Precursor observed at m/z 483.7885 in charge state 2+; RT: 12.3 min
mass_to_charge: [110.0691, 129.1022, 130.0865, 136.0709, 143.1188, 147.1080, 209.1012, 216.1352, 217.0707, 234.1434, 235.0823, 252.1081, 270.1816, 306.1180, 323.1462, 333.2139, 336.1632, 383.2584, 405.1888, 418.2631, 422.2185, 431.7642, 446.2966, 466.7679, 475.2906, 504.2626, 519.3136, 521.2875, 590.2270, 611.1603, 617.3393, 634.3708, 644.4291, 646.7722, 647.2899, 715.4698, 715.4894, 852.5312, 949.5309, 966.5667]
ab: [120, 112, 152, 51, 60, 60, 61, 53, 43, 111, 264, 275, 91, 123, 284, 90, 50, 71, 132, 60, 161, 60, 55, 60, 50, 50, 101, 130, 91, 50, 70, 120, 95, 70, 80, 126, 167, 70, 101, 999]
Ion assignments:
y2 +SK 234.1434
y3 +V 333.2139
y4 +L 446.2966
y6 +VV 644.4291
y7 +A 715.4698
y8 +H 852.5312
b2 +NH 252.1081
b3 +A 323.1462
b4 +V 422.2185
b5 +V 521.2875
b6 +L 634.3708
y1-H2O 129.1022
y1-NH3 130.0865
y2-H2O 216.1352
y8-NH3²⁺ 418.2631
b2-NH3 235.0823
b3-NH3 306.1180
b4-NH3 405.1888
b5-NH3 504.2626
b6-NH3 617.3393
precursor 966.5667
internal HA 209.1012
internal AVV 270.1816
imm H 110.0691
Putative peptide: NHAVVLVSK [99%]
Elemental formula: C43H75N13O12 | Theoretical neutral mass: 965.5658 Da | Mass error: -3.5 ppm | Explained intensity: 77% | Cleavages seen: 7 of 8 | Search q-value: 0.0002 | Residues whose order the peaks leave open: S8-K9

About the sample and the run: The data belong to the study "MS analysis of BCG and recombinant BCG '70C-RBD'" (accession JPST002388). Recorded for this sample: organism: Mycobacterium bovis BCG; medium: Sauton medium; extract: SDS-PAGE gel band, in-gel trypsin digest. For digestion, trypsin was used. Data were collected on TripleTOF 5600.